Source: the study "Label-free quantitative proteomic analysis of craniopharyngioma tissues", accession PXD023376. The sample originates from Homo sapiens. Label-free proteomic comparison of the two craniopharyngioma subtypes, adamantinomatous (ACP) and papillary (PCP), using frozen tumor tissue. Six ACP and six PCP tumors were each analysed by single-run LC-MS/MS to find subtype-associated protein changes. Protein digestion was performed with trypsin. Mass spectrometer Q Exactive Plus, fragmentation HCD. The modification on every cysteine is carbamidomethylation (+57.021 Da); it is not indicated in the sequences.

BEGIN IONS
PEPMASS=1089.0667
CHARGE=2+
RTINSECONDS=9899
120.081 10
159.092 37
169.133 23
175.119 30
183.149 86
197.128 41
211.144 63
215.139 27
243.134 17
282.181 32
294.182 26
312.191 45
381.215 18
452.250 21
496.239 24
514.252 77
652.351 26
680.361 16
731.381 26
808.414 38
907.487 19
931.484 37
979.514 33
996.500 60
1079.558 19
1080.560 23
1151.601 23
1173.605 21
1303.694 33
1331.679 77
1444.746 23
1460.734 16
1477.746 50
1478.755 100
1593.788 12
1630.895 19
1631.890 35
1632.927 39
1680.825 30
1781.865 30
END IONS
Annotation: no assignments
Matches: unidentified